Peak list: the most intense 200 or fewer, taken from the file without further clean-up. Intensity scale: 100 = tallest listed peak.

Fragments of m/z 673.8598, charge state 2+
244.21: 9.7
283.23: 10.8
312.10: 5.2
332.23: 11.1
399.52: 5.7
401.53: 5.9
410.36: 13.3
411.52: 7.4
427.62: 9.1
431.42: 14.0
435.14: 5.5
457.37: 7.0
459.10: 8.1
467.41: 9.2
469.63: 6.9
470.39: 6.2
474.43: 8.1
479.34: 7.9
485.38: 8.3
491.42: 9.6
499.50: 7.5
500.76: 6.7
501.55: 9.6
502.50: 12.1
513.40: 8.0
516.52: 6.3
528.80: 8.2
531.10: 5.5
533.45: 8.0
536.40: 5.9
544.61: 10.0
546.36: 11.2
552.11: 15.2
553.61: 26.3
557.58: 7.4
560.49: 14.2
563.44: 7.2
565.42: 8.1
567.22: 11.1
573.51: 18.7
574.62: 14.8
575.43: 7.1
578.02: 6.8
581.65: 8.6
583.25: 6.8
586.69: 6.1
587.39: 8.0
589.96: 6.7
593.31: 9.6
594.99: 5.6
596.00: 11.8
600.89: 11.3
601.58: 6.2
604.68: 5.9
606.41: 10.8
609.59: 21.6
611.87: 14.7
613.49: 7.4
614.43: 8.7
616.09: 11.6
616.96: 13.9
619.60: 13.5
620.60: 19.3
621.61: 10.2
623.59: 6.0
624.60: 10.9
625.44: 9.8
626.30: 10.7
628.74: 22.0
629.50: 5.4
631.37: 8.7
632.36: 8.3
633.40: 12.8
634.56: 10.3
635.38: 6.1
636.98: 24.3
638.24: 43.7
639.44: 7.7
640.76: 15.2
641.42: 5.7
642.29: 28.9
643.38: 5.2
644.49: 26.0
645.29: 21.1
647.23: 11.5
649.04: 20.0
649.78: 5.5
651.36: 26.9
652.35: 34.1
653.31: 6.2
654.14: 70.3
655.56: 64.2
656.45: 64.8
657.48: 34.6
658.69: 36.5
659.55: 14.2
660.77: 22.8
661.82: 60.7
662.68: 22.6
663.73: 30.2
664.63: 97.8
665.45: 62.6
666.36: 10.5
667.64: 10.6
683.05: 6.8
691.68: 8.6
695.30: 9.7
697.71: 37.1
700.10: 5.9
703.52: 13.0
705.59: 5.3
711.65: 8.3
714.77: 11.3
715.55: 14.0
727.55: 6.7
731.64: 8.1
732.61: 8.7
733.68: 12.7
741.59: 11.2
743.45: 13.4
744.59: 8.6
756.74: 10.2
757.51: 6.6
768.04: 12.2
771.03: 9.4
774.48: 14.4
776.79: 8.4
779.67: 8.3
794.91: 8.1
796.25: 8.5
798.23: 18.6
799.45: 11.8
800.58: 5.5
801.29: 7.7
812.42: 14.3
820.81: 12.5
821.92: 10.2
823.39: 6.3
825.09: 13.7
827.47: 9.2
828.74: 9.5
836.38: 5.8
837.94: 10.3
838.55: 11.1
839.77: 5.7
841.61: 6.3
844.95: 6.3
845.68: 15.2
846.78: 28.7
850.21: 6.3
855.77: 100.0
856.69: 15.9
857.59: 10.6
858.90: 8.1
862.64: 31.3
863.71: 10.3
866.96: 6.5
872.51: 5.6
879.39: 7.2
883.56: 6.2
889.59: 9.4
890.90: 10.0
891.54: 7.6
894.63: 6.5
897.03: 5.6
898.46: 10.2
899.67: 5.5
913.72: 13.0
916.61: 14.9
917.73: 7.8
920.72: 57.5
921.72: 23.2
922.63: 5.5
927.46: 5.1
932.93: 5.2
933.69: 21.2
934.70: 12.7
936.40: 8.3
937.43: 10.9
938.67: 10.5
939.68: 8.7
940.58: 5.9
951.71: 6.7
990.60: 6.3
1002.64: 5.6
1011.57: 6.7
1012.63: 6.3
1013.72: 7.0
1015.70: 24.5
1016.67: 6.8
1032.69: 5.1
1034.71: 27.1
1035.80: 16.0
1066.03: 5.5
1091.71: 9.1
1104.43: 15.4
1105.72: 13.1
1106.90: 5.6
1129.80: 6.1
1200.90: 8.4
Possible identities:
1. AGLATAM[+15.9949]AAAAVNAK	very strong
Modified residues: oxidation on M7
Formula: C56H99N17O19S
Calculated monoisotopic mass: 1345.7024 Da
Mass error: +2.0 ppm
Matched intensity: 16%
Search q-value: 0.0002
Residues whose order the peaks leave open: A1-L3, A14-K15
Fragment assignments:
332.23 y3
431.42 y4
457.37 a6
467.41 b6-H2O or y10 2+
485.38 b6
502.50 y5
573.51 y6
614.43 b7-H2O
644.49 y7
664.63 parent-H2O 2+
703.52 b8
715.55 y8
774.48 b9
862.64 y9
863.71 y9 M+1
916.61 b11
917.73 b11 M+1
933.69 y10
934.70 y10 M+1
1015.70 b12
1034.71 y11
1035.80 y11 M+1
1105.72 y12
1106.90 y12 M+1
1129.80 b13

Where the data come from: Derived from Selaginella moellendorffii. Sample details: run type: fraction series; material: green tissue; extract: native protein extract, size exclusion chromatography; fraction: SEC fraction 05. Proteins were proteolysed with trypsin. These spectra were measured on Orbitrap Fusion Lumos. The fragment scans are low resolution (about ±0.5 m/z).